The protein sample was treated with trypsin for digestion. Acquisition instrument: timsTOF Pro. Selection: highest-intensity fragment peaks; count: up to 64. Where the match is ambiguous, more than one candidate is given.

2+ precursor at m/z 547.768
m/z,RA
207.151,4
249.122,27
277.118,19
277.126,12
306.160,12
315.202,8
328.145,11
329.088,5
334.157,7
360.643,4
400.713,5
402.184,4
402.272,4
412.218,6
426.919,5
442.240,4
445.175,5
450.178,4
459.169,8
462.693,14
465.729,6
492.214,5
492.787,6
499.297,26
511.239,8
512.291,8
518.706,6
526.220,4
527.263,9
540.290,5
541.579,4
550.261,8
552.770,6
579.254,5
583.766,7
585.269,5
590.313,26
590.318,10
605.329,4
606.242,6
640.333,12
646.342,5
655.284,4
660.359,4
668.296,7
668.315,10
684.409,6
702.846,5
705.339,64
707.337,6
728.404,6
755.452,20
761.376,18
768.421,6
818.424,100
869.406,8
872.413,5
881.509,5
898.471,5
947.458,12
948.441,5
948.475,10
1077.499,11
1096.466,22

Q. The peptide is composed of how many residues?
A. A total of 10 residues.

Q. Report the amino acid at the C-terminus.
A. K = lysine.

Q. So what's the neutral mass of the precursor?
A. 1093.521 Da [(m/z − 1.00728) × 2].

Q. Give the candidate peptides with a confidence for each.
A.
  FEIDSSTAPK, probability 0.99

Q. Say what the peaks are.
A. 818.42 is y8+ | 705.34 is y7+ | 249.12 is a2+ | 590.31 is y6+ | 277.12 is b2+ | 947.46 is y9+ | 315.20 is y3+ | 400.71 is y8-H2O++

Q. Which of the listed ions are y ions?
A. y3, y6, y7, y8 and y9.

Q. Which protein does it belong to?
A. ATP-dependent clp protease ATP-binding subunit ClpA (clpA, A0A0H3C9D6), residues 754 to 763.

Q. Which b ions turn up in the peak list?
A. b2.

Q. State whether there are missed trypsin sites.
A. There are none.